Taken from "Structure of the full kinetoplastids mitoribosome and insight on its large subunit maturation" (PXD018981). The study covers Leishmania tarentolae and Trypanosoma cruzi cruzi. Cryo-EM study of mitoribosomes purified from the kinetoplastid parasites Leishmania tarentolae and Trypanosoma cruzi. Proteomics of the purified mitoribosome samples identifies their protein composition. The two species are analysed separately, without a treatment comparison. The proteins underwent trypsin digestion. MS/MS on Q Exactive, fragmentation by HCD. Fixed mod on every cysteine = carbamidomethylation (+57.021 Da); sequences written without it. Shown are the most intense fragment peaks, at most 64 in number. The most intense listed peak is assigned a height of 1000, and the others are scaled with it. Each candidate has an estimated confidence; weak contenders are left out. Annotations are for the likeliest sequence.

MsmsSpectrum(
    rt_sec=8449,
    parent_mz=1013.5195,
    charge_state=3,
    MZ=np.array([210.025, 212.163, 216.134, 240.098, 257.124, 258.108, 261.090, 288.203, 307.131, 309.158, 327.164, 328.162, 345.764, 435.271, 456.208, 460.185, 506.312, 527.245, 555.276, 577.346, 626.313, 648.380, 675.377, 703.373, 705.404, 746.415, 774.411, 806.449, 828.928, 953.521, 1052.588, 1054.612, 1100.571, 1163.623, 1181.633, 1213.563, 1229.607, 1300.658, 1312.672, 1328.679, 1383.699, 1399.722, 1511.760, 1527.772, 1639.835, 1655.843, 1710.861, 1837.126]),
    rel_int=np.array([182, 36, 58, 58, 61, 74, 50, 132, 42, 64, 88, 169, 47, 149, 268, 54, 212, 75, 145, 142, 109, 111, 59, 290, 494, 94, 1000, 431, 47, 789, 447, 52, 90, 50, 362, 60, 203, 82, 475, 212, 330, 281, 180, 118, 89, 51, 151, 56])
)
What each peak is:
288.20  y2
435.27  y3
506.31  y4
577.35  y5
648.38  y6
705.40  y7
806.45  y8
953.52  y9
1052.59  y10
1181.63  y11
1312.67  y12
1383.70  y13
1511.76  y14
1639.84  y15
1710.86  y16
703.37  b7
774.41  b8
1100.57  b11
1229.61  b12
1328.68  b13
1399.72  b14
1527.77  b15
1655.84  b16
1163.62  y11-H2O
675.38  a7
746.42  a8
240.10  int. QE-H2O
257.12  int. QQ
258.11  int. QE
261.09  int. ME
309.16  int. PTQ-H2O
327.16  int. PTQ
328.16  int. AQQ
456.21  int. PTQE
460.19  int. QAME
555.28  int. PTQEV
626.31  int. PTQEVA
Call: RTTTGSVAPTQEVAQQAMEVFTGAAAFLR
Assignment confidence: 99%
Close rivals: none
PTMs: none
Elemental formula: C131H212N38O43S
Bonds covered: 19 of 28
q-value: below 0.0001
Protein: Uncharacterized protein (LtaPh_1504100, A0A640KC04)
Position in protein: 493-521
Species: Leishmania tarentolae
Precursor neutral mass: 3037.537 Da
Order not shown by the fragments: R1-V7, P9-Q11, L28-R29